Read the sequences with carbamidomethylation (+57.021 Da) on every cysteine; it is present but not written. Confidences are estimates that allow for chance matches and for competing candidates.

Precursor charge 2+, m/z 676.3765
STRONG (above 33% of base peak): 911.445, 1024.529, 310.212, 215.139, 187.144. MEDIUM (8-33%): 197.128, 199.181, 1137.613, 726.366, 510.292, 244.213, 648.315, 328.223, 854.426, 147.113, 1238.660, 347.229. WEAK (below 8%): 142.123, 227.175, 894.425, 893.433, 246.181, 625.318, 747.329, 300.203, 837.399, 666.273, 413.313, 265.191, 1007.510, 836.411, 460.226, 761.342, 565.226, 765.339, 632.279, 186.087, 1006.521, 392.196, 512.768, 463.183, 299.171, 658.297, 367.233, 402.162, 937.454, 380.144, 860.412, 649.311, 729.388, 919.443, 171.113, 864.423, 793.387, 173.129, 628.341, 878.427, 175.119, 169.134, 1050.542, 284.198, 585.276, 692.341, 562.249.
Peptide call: ITIIGQTDYTVK
Chance of being right: 0.99
Runners-up: nothing close
Modifications: none
Formula: C61H102N14O20
Cleavages seen: 11 of 11
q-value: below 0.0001
Observed mass: 1350.738 Da
Assigned peaks: 147.113 = y1 | 246.181 = y2 | 347.229 = y3 | 510.292 = y4 | 625.318 = y5 | 726.366 = y6 | 854.426 = y7 | 911.445 = y8 | 1024.529 = y9 | 512.768 = y9++ | 1137.613 = y10 | 1238.660 = y11 | 215.139 = b2 | 328.223 = b3 | 836.411 = y7-H2O | 837.399 = y7-NH3 | 893.433 = y8-H2O | 894.425 = y8-NH3 | 1006.521 = y9-H2O | 1007.510 = y9-NH3 | 197.128 = b2-H2O | 310.212 = b3-H2O | 187.144 = a2 | 171.113 = IG internal | 186.087 = GQ internal | 199.181 = II-CO internal | 227.175 = II internal | 284.198 = IIG internal | 299.171 = IGQ internal | 380.144 = TDY internal | 402.162 = GQTD internal
Probable co-eluting peptide: LM[+15.9949]NHPGVATILATGGNAM[+15.9949]VK [z=3] - 692.341 = y7 | 793.387 = y8 | 864.423 = y9 | 937.454 = b9 | 1050.542 = b10

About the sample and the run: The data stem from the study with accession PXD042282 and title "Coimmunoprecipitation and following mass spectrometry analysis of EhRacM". Taxonomy: Entamoeba histolytica HM-1:IMSS. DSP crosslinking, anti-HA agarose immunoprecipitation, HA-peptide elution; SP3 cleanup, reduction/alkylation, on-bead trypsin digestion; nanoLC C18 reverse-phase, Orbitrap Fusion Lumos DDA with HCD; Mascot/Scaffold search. Recorded for this sample: strain: HM-1:IMSS; material: trophozoites; genotype: empty vector (pEhEx-HA mock); treatment: DSP crosslinking; medium: BIS medium; extract: anti-HA co-immunoprecipitation eluate. Enzyme: trypsin. Spectra were acquired on Orbitrap Fusion Lumos.